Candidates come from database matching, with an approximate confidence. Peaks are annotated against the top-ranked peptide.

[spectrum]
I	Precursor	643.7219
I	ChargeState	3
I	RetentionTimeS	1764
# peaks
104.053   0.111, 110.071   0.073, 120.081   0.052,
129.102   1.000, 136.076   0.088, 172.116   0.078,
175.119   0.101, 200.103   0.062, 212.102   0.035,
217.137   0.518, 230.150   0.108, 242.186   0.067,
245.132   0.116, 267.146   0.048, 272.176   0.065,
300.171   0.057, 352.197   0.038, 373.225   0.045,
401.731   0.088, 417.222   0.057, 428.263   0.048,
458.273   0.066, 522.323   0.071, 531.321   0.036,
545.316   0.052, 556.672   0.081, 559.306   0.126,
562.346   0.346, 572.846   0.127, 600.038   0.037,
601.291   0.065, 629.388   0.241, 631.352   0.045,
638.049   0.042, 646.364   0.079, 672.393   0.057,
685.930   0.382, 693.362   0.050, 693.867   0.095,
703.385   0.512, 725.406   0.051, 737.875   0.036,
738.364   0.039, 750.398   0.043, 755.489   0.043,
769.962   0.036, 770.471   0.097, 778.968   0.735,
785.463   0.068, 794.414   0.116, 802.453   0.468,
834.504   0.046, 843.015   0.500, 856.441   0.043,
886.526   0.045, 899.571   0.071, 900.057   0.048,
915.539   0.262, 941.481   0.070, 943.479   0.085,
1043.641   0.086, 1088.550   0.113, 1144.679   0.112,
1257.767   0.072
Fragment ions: imm(M) (104.053), y1 (175.119), a2 (217.137), internal TK (230.150), internal IK (242.186), b2 (245.132), internal WI-CO (272.176), internal WI (300.171), y6++ (352.197), b3 (373.225), y7++ (401.731), y3 (417.222), internal IKW (428.263), y8++ (458.273), y9++ (522.323), y4 (545.316), b4 (559.306), y14+++ (562.346), y10++ (572.846), y15+++ (600.038), y11++ (629.388), p-NH3+++ (638.049), y5 (646.364), b5 (672.393), y12++ (685.930), y6 (703.385), y13-H2O++ (769.962), y13++ (778.968), y7 (802.453), y14-NH3++ (834.504), y14++ (843.015), b7 (886.526), y8 (915.539), y9 (1043.641), y10 (1144.679), y11 (1257.767)
What it could be: {"MIKWILTKIVGTKNQR": "secure"}
Formula: C88H153N25O21S
Calculated mass: 1928.1394 Da
Share of listed intensity explained: 68%
Bond coverage: 14 of 15
From protein: Protein translocase subunit SecA (secA, B2UPV6)
Protein positions: 1-16
Order taken from the database: N14-Q15
Probably mixed in: AQFFYGNATLR [z=2] - b2 (200.103), y6 (631.352), y7 (794.414), y8 (941.481), y9 (1088.550)

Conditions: Material from Akkermansia muciniphila ATCC BAA-835 was analysed. Conditions of this sample: strain: MucT (ATCC BAA-835); material: cells; medium: basal medium; treatment: vehicle control; time: 12 h. Protein cleavage by trypsin. MS instrument: Orbitrap Exploris 480 | fragmentation: HCD.